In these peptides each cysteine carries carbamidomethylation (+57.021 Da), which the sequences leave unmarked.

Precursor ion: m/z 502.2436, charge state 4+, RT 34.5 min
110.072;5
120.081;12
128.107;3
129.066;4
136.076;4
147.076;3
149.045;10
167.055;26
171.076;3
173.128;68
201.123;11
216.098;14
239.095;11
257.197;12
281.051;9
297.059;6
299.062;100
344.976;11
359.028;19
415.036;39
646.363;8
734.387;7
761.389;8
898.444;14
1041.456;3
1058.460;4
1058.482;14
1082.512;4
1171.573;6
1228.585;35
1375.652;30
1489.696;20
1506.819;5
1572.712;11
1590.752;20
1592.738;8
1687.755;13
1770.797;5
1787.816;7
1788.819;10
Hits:
  SITNTNFGICHDAGRSKQ (confidence 99%)
Modifications: only the fixed ones | Calculated mass: 2004.9436 Da | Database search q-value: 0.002 | Organism: Homo sapiens | Observed mass: 2004.945 Da | Order not shown by the fragments: S1-I2, T3-N4, A13-K17
Marked peaks:
110.072;5 H immonium
120.081;12 F immonium
128.107;3 ?
129.066;4 y1-H2O+
136.076;4 ?
147.076;3 y1+
149.045;10 ?
167.055;26 ?
171.076;3 ?
173.128;68 a2+
201.123;11 b2+
216.098;14 int. TN
239.095;11 ?
257.197;12 ?
281.051;9 ?
297.059;6 ?
299.062;100 ?
344.976;11 ?
359.028;19 ?
415.036;39 ?
646.363;8 y6+
734.387;7 ?
761.389;8 y7+
898.444;14 y8+
1041.456;3 y9-NH3+
1058.460;4 ?
1058.482;14 y9+
1082.512;4 ?
1171.573;6 y10+
1228.585;35 y11+
1375.652;30 y12+
1489.696;20 y13+
1506.819;5 ?
1572.712;11 ?
1590.752;20 y14+
1592.738;8 ?
1687.755;13 y15-NH3+
1770.797;5 ?
1787.816;7 y16-H2O+
1788.819;10 y16-NH3+

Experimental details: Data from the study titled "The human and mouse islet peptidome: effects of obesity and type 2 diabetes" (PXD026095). Species listed for the study: Homo sapiens and Mus musculus. No protease was added before measurement. MS/MS acquired on Q Exactive.